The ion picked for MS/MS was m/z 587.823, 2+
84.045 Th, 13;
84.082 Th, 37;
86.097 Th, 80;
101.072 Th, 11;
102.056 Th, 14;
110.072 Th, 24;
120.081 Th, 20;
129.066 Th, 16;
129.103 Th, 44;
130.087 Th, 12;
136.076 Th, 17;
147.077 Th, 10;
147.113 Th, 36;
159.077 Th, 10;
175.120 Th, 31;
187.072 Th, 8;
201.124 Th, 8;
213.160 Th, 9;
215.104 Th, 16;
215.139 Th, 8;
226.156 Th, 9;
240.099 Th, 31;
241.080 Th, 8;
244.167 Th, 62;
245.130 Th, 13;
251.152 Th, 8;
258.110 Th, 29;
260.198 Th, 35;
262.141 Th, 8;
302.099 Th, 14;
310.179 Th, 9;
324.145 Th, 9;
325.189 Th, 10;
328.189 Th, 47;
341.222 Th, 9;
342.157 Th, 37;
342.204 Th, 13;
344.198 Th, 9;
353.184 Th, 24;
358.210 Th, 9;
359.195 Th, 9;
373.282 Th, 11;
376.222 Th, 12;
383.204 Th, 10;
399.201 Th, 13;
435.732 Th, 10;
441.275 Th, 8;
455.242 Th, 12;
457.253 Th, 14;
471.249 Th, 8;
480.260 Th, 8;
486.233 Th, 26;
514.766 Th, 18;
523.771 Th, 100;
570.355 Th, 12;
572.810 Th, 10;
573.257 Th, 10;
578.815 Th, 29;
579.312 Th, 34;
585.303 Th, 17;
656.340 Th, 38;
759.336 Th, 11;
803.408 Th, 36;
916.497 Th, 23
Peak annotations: y1+ (147.11) | y2+ (260.20) | y9++ (523.77) | b5+ (570.36) | b9++ (514.77) | y1-H2O+ (129.10) | y1-NH3+ (130.09) | prec-H2O++ (578.82) | prec-NH3++ (579.31) | Imm-E-H2O (84.05) | Imm-K-NH3 (84.08) | Imm-L/I (86.10) | Imm-E (102.06)
First choice: KIAEKDDDLK
Chance of being right: 0.90
Next best: none
Bonds covered: 4 of 9
From protein: Golgin subfamily A member 4 (GOLGA4, Q13439)
Location: 2044-2053
Species: Homo sapiens
Neutral mass: 1173.631 Da
Residues the ladder does not order: I2-K5
Looks chimeric with: EQLFAVSHDK [z=2] - b2+ (258.11) | y2+ (262.14) | y3+ (399.20) | y4+ (486.23) | y6+ (656.34) | y7+ (803.41)

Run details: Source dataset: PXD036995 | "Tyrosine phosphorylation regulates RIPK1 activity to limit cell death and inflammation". The sample comes from Homo sapiens. Recorded for this sample: strain: HEK293T; material: cells; genotype: overexpression of Flag-tagged human RIPK1; treatment: anti-Flag pull-down of Flag-RIPK1; extract: anti-Flag immunoprecipitate, in-gel tryptic digest. The enzyme used for digestion was trypsin. Spectra from Orbitrap Fusion, fragmentation method HCD.